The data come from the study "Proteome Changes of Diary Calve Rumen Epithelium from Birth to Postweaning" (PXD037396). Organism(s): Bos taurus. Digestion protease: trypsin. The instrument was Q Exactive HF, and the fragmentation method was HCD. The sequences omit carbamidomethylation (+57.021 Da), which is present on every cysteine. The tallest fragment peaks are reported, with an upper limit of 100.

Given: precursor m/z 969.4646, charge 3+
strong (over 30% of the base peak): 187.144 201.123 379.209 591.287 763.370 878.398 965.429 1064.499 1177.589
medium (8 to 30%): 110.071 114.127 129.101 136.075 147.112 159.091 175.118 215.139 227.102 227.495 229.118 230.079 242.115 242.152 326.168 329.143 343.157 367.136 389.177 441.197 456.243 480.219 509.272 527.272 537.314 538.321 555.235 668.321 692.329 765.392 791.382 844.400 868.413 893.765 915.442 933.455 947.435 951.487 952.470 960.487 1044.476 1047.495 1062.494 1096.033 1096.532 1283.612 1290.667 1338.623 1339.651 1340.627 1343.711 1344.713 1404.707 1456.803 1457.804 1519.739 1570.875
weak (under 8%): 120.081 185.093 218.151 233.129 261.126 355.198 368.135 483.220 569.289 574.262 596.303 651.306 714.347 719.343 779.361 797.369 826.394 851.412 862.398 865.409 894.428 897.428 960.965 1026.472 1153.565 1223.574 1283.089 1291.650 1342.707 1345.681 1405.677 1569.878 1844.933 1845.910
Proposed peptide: TISATASTEAEPEVDNLLVSDATPDGFR (confidence 0.99)
PTMs: none
Molecular formula: C123H196N32O49
Error: -3.8 ppm
Share of listed intensity explained: 53%
Bonds covered: 15 of 27
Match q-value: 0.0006
Species: Bos taurus
Precursor neutral mass: 2905.372 Da
Order not shown by the fragments: T1-I2, S3-A10, P12-V14, P24-D25, G26-F27
Fragment ions: 175.12 is y1, 379.21 is y3, 591.29 is y5, 692.33 is y6, 763.37 is y7, 878.40 is y8, 965.43 is y9, 483.22 is y9(2+), 1064.50 is y10, 1177.59 is y11, 1290.67 is y12, 1404.71 is y13, 1519.74 is y14, 215.14 is b2, 933.46 is b10, 1062.49 is b11, 574.26 is y5-NH3, 355.20 is b4-H2O, 456.24 is b5-H2O, 844.40 is b9-H2O, 915.44 is b10-H2O, 1044.48 is b11-H2O, 187.14 is a2, 201.12 is internal IS, 227.10 is internal EP, 229.12 is internal EV, 326.17 is internal PEV, 329.14 is internal VDN, 441.20 is internal PEVD, 668.32 is internal PEVDNL, 120.08 is imm(F)